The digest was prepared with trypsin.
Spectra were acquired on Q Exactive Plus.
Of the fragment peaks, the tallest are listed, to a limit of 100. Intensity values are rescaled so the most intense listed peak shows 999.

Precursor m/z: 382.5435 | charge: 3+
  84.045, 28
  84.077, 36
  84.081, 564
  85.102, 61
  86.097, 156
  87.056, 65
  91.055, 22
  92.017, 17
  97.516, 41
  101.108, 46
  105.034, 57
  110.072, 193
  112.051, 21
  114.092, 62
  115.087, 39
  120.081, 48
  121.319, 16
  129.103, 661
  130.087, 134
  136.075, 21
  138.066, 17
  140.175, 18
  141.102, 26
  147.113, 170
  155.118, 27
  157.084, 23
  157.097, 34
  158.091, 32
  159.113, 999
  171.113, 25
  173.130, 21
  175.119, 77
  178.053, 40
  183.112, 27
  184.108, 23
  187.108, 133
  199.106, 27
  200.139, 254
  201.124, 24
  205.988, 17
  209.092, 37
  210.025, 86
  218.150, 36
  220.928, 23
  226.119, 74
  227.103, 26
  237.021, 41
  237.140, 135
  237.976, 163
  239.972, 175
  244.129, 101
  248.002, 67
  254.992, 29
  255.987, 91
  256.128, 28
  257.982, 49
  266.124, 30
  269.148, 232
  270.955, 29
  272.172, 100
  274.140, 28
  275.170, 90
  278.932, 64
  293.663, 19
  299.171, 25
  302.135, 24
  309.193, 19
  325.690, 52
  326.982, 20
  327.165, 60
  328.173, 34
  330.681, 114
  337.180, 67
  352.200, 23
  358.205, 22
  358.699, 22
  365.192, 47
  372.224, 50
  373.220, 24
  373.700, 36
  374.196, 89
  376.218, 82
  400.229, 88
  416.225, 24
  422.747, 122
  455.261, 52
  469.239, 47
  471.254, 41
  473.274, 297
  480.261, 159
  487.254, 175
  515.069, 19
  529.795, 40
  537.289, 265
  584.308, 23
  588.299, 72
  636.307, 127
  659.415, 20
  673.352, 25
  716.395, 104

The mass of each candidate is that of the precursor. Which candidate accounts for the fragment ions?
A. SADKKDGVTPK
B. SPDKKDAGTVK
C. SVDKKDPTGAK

C. Matched b and y ion counts: 2 for A, 2 for B and 16 for C.

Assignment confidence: very high, 99%
Assigned peaks:
147.113,y1
218.150,y2
275.170,y3
376.218,y4
473.274,y5
237.140,y5++
588.299,y6
716.395,y7
358.699,y7++
422.747,y8++
480.261,y9++
529.795,y10++
187.108,b2
302.135,b3
673.352,b6
337.180,b6++
129.103,y1-H2O
130.087,y1-NH3
200.139,y2-H2O
201.124,y2-NH3
358.205,y4-H2O
455.261,y5-H2O
471.254,y9-H2O++
328.173,b6-H2O++
159.113,a2
274.140,a3
256.128,int. PTG
327.165,int. PTGA
372.224,int. DKK
487.254,int. DKKD
84.081,imm. K-NH3
101.108,imm. K